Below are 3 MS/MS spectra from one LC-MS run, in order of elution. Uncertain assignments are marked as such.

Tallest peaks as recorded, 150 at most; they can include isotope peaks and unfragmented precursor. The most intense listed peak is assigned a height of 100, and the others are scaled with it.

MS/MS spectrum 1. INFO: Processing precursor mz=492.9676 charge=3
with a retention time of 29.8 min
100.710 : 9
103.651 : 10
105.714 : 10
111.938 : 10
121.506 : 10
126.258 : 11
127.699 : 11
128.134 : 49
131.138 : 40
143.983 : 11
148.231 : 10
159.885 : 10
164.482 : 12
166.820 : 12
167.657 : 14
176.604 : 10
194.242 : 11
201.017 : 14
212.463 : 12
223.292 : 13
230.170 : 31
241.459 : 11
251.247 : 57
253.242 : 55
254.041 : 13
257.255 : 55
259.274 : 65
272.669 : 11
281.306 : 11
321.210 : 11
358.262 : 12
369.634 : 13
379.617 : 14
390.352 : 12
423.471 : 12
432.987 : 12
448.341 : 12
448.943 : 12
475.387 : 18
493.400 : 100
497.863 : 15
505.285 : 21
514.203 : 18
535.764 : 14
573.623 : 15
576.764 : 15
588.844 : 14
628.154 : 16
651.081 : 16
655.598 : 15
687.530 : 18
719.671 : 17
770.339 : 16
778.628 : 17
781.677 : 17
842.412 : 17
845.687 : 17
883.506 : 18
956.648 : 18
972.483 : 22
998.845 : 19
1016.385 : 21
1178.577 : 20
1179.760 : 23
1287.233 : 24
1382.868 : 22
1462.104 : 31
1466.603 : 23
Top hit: no peptide assigned
Observed mass: 1475.881 Da

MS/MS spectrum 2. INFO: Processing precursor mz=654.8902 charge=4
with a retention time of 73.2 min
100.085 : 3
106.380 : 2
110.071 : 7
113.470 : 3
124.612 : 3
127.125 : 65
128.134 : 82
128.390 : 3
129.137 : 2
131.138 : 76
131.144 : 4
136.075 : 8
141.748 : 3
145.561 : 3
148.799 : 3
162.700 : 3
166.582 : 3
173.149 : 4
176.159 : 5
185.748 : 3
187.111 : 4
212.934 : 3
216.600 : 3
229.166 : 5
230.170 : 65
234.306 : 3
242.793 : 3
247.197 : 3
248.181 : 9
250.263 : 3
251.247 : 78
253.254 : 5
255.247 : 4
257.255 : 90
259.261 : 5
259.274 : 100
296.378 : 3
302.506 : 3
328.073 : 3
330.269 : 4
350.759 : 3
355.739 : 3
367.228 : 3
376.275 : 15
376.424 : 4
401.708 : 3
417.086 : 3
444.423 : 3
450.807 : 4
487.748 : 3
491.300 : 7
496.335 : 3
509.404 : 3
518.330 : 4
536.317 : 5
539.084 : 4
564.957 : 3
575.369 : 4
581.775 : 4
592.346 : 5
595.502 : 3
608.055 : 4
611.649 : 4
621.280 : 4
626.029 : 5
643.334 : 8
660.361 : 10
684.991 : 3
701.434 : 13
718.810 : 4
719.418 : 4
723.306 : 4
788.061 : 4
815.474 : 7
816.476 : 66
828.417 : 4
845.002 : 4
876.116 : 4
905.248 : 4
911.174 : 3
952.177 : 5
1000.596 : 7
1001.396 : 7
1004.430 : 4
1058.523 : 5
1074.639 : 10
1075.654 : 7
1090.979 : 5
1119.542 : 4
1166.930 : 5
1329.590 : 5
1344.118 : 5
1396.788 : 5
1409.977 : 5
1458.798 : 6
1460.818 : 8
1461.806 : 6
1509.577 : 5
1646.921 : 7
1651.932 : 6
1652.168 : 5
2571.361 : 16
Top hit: [+229.1629]-GQNNK[+229.1629]PQFAK[+229.1629]PGSAQK[+229.1629] (confidence 0.85)
Monoisotopic mass: 2615.5319 Da | Bonds covered: 6 of 15 | Observed mass: 2615.532 Da
Fragment annotation:
y1	376.275
y3	575.369
y5	719.418
y6	816.476
b4	643.334
b5	1000.596
cleaved tag	230.170
tag reporter	127.125
tag reporter	128.134
tag reporter	129.137
tag reporter	131.138
tag reporter	131.144

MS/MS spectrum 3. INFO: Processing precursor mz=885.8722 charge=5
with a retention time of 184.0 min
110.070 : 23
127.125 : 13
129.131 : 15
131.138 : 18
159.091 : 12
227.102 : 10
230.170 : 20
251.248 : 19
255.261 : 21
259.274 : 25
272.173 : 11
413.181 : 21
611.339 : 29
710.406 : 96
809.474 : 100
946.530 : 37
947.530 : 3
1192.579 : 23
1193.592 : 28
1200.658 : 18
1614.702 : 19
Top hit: [+229.1629]-AYFVVHPEWISENVDPPVSK[+229.1629]PLNRPPWPWEQPR (confidence 0.60)
Observed mass: 4424.325 Da
Fragment annotation:
y2	272.173
y9	1192.579
b3	611.339
b4	710.406
b5	809.474
b6	946.530
internal PE	227.102
internal PEW	413.181
immonium H	110.070
immonium W	159.091
cleaved tag	230.170
tag reporter	127.125
tag reporter	129.131
tag reporter	131.138
b6 M+1	947.530
y9 M+1	1193.592

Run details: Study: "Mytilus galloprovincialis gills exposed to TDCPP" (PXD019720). The sample was prepared from Mytilus galloprovincialis. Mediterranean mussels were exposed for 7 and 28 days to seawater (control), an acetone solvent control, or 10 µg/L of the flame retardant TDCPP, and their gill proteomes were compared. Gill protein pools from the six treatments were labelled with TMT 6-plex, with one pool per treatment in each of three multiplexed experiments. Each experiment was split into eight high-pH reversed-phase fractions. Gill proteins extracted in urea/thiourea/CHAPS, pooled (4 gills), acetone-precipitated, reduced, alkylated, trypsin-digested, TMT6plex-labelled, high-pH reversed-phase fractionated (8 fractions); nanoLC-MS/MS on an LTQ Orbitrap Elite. Experimental condition: run type: fraction series; material: gills; mixed conditions: control, solvent control (acetone) and TDCPP 10 µg/L at 7 and 28 days; extract: high pH reversed-phase peptide fraction; fraction: fraction 8. Peptides were produced with trypsin as the protease. Source instrument: LTQ Orbitrap Elite.